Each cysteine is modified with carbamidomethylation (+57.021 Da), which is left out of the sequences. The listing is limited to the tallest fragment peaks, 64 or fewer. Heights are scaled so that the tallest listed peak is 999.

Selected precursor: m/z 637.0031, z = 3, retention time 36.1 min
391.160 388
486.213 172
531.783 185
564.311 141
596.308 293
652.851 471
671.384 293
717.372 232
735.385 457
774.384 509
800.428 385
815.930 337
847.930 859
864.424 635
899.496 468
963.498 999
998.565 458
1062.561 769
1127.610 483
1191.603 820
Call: TLFNELEVVEGM[Oxidation]KLDR - weak or TLFNELEVVEGM[Oxidation]KIDR - weak
These differ only by I and L, which have the same mass.
What each peak is for the leading candidate:
int(FNE) 391.160
y9²⁺ 531.783
y10-CH4SO²⁺ 564.311
y10²⁺ 596.308
y11²⁺ 652.851
y6-CH4SO 671.384
y12²⁺ 717.372
y6 735.385
y13²⁺ 774.384
y7-CH4SO 800.428
y14-CH4SO²⁺ 815.930
y14²⁺ 847.930
y7 864.424
y8-CH4SO 899.496
y8 963.498
y9-CH4SO 998.565
y9 1062.561
y10-CH4SO 1127.610
y10 1191.603

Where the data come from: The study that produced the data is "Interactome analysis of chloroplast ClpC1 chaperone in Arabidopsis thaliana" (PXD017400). The sample derives from Arabidopsis thaliana. The sample: material: rosette leaf, StrepTactin affinity eluate. Protease used: trypsin. MS instrument: Q Exactive.